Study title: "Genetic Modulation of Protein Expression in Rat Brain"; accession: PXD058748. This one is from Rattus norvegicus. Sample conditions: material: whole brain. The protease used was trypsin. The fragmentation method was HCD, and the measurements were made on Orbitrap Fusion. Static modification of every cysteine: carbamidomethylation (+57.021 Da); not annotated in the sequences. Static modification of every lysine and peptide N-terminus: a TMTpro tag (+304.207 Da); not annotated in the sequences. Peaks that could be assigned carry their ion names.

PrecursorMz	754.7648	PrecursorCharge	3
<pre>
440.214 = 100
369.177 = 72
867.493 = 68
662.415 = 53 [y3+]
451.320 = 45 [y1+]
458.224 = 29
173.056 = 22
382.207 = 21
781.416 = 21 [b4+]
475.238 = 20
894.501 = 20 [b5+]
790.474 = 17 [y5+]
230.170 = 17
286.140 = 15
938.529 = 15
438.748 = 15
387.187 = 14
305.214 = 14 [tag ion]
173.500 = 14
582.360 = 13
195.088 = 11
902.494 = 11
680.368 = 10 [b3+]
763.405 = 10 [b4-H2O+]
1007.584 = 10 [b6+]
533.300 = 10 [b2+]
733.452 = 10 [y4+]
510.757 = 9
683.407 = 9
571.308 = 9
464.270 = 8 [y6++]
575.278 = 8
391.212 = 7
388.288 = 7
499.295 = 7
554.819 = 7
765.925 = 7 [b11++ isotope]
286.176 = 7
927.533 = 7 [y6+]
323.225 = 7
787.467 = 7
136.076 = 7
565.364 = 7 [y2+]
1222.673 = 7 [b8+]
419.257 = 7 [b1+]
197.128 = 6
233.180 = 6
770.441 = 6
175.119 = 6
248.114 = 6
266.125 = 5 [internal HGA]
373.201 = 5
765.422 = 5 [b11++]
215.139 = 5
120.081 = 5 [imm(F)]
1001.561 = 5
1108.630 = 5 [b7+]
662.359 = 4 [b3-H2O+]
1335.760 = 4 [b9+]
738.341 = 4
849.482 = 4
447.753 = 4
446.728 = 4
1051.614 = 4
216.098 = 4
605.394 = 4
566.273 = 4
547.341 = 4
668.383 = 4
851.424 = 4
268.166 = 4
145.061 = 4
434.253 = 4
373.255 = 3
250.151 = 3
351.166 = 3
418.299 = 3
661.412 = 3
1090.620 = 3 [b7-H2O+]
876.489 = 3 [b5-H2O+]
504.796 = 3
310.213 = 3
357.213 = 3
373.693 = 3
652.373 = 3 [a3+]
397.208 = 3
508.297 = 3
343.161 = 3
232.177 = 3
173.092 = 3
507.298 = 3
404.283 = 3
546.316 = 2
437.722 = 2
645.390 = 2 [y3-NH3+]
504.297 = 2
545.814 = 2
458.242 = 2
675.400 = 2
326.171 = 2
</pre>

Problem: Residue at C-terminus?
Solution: K, that is, lysine.

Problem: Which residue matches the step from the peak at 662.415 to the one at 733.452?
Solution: The difference is 71.037, which corresponds to alanine (A), residue mass 71.037.

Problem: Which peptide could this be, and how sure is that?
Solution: NNFTLLTNLHGAPNK (prob. 99%)

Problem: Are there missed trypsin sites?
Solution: No missed cleavages.

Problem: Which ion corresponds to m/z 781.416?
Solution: The ion at m/z 781.416 is b4+, corresponding to the first 4 residues (NNFT), charge 1+.